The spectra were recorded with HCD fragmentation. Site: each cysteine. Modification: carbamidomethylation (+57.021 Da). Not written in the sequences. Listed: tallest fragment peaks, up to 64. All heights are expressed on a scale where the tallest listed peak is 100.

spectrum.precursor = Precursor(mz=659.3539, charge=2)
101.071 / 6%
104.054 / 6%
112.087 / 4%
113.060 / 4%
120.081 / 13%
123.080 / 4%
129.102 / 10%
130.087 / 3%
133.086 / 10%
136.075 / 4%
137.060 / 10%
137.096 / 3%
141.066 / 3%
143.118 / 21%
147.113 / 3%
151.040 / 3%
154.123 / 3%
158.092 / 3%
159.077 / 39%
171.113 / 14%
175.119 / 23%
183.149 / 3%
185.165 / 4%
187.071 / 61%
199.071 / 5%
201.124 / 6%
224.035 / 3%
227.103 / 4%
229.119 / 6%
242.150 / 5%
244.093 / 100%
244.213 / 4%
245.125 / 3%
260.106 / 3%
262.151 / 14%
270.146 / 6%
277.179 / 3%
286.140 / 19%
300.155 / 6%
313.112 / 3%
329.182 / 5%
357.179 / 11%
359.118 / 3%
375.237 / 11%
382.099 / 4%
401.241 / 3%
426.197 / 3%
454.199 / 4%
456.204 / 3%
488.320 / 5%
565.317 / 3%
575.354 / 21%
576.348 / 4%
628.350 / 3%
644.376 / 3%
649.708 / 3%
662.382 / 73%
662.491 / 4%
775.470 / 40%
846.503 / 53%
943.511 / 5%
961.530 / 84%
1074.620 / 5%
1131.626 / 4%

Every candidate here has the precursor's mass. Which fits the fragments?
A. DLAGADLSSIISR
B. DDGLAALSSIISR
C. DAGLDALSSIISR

C, i.e. DAGLDALSSIISR. b and y ions matched to peaks: 11 for A, 8 for B and 14 for C.

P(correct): 99%
Fragment matches:
mz,ion
244.093,b3
961.530,y9
662.382,y6
187.071,b2
846.503,y8
775.470,y7
159.077,a2
175.119,y1
143.118,internal GL-28
575.354,y5
286.140,internal GLD
262.151,y2
171.113,internal GL
375.237,y3
357.179,b4
201.124,internal LS
300.155,internal LDA
229.119,internal LD
1074.620,y10
329.182,a4
488.320,y4
943.511,y9-18
242.150,internal AGL
1131.626,y11
454.199,b5-18
112.087,imm(R-17)
245.125,y2-17
644.376,y6-18
401.241,internal LSSI
158.092,y1-17